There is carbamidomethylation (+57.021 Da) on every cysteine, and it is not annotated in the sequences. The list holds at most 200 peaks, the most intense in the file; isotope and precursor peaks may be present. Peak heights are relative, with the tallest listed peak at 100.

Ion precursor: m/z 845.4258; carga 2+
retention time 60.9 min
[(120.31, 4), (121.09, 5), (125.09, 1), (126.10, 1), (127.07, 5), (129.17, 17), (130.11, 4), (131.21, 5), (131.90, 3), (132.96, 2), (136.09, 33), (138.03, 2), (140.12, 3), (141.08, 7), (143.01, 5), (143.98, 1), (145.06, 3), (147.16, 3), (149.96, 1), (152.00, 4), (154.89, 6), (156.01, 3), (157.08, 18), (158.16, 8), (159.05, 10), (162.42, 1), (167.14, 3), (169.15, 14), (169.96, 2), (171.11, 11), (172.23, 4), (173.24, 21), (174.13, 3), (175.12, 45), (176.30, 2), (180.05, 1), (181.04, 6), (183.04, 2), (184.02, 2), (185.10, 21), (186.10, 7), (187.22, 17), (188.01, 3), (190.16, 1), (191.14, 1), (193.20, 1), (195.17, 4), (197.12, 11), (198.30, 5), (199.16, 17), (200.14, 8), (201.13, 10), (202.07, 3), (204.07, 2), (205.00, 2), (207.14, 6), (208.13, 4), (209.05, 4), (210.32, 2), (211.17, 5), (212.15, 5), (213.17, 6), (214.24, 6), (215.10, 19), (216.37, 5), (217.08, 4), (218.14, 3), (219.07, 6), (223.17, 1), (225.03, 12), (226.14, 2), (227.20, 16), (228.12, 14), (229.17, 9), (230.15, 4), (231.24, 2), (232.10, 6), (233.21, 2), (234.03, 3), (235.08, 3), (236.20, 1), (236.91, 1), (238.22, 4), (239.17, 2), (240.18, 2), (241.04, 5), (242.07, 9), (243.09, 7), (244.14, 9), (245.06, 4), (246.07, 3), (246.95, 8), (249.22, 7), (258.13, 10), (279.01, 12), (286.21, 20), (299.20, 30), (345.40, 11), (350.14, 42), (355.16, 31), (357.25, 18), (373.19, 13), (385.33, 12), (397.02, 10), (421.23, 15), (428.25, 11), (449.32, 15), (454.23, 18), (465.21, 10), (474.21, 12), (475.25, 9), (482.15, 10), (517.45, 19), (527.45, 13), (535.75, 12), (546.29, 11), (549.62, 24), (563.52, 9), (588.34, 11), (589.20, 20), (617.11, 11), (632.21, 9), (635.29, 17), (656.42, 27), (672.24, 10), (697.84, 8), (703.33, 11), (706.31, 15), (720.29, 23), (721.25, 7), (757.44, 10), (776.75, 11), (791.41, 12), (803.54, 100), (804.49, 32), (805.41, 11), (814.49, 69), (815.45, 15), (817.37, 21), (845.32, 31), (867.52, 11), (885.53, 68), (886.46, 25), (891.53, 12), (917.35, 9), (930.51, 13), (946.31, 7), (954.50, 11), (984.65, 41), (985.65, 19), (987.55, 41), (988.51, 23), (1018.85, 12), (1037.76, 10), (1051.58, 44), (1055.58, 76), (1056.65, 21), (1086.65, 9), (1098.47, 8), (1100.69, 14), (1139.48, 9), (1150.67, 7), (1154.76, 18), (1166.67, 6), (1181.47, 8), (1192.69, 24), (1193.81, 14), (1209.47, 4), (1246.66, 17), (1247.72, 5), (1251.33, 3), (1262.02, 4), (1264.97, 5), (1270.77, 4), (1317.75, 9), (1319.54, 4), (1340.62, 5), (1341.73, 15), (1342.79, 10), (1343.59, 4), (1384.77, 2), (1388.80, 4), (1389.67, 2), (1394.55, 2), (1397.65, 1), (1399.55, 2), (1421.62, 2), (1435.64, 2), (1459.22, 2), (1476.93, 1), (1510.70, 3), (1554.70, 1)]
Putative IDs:
  ADYADVAVAGTPGEVVR [99%]
Modified residues: none
Molecular formula: C73H116N20O26
Calculated monoisotopic mass: 1688.8370 Da
Mass error: +0.0 ppm
Bond coverage: 12 of 16
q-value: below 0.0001
Order not shown by the fragments: A1-D2, P12-E14
Ion assignments: y1 (175.12), y3 (373.19), y6 (656.42), y7 (757.44), y8 (814.49), y9 (885.53), y10 (984.65), y11 (1055.58), y12 (1154.76), b2 (187.22), b3 (350.14), b4 (421.23), b6 (635.29), b7 (706.31), b14 (1317.75), y1-H2O (157.08), y9-H2O (867.52), b2-H2O (169.15), a2 (159.05), imm. Y (136.09), y8 iso1 (815.45), y9 iso1 (886.46), y10 iso1 (985.65), y11 iso1 (1056.65)

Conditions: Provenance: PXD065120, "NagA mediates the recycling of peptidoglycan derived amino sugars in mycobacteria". The biological material was derived from Mycolicibacterium smegmatis. The sample: material: whole cells; medium: Middlebrook 7H9; time: mid-exponential phase (OD600 0.8); genotype: wild type. enzyme=trypsin. Instrument: Orbitrap Fusion. Expect fragment mass errors of up to 0.5 m/z.